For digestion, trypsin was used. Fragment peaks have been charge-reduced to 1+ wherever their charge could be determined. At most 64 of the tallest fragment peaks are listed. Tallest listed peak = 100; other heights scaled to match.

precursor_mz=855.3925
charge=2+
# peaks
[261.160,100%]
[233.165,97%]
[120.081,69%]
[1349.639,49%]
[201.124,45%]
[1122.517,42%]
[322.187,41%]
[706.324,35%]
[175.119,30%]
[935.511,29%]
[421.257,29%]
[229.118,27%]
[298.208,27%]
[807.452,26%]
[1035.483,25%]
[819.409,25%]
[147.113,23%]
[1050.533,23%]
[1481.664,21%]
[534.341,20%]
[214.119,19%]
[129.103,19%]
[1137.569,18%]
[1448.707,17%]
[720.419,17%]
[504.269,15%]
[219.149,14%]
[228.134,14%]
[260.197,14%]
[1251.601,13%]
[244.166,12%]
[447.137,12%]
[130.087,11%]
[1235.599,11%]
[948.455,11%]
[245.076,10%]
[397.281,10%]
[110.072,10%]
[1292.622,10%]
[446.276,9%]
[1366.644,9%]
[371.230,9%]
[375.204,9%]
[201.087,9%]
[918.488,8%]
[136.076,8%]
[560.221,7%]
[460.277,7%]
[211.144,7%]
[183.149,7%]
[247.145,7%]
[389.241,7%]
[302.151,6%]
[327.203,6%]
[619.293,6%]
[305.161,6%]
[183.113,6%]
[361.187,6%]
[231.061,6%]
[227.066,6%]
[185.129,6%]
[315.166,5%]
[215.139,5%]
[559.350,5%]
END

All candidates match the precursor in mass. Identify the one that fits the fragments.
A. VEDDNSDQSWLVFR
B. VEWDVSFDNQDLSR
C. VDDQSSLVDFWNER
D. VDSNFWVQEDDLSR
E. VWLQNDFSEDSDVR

A, which is VEDDNSDQSWLVFR. b and y ions matched in the spectrum: 13 for A, 3 for B, 1 for C, 1 for D and 1 for E.

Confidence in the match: 0.99
Ions assigned: 120.08 -> imm. F, 175.12 -> y1, 201.12 -> a2, 229.12 -> b2, 305.16 -> y2-NH3, 322.19 -> y2, 421.26 -> y3, 534.34 -> y4, 720.42 -> y5, 807.45 -> y6, 918.49 -> y7-NH3, 935.51 -> y7, 1050.53 -> y8, 1137.57 -> y9, 1251.60 -> y10, 1366.64 -> y11, 1481.66 -> y12